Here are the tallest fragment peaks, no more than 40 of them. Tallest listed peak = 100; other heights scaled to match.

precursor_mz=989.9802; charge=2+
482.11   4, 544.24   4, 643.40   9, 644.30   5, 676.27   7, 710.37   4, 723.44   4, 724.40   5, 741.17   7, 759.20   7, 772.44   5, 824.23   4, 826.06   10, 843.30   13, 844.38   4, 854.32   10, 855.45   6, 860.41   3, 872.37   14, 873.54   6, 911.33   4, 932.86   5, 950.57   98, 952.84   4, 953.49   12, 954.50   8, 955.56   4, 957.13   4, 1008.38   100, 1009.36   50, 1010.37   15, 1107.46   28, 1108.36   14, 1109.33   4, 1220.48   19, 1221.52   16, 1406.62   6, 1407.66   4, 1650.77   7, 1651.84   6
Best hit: EAQPFSVLVPSNFDDWK
Posterior probability: 99%
Other contenders: none in contention
Elemental formula: C92H131N21O28
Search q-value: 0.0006
Precursor neutral mass: 1977.946 Da
Order not fixed by the main ion series: E1-Q3, P4-F5, S6-V7, F13-K17
Ion assignments: b6-NH3 643.40; y5 710.37; b7-H2O 741.17; b7 759.20; y6 824.23; y14 2+ 826.06; b8-H2O 854.32; b8 872.37; b8 iso1 873.54; y7 911.33; b9-H2O 953.49; b9-H2O iso1 954.50; y8 1008.38; y8 iso1 1009.36; y9 1107.46; y9 iso1 1108.36; y10 1220.48; y10 iso1 1221.52; y12 1406.62; y12 iso1 1407.66; y14 1650.77; y14 iso1 1651.84

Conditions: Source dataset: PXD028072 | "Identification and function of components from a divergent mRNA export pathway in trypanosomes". Species of origin: Trypanosoma cruzi Dm28c. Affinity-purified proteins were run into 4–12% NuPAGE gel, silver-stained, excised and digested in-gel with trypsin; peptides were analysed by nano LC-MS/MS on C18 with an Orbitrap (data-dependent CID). Enzymatic digestion was performed using trypsin. Data were collected on LTQ Orbitrap XL ETD. MS2 resolution: low (0.5 m/z tolerance).